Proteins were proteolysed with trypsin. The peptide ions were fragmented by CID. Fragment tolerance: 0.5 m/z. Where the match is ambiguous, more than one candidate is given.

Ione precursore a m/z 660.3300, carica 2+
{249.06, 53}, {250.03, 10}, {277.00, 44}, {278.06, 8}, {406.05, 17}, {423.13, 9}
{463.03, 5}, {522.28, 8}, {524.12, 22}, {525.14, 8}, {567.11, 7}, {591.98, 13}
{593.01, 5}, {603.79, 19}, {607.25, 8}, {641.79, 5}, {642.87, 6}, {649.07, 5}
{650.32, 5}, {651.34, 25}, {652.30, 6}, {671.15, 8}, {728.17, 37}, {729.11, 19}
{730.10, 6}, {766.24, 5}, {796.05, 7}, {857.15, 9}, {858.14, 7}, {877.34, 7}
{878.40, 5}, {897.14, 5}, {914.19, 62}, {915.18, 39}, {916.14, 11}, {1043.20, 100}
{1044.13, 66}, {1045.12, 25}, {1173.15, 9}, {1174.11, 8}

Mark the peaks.
423.13 (y3 +YIK) | 524.12 (y4 +T) | 671.15 (y5 +F) | 728.17 (y6 +G) | 857.15 (y7 +E) | 914.19 (y8 +G) | 1043.20 (y9 +E) | 522.28 (y9++) | 603.79 (y10++ +Y) | 277.00 (b2 +LY) | 406.05 (b3 +E) | 463.03 (b4 +G) | 591.98 (b5 +E) | 649.07 (b6 +G) | 796.05 (b7 +F) | 1173.15 (b10 +TYI) | 249.06 (a2) | 651.34 (prec-H2O++) | 525.14 (y4 13C) | 593.01 (b5 13C) | 729.11 (y6 13C) | 915.18 (y8 13C) | 1044.13 (y9 13C) | 1174.11 (b10 13C)

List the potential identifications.
LYEGEGFTYIK
Confidence: 99%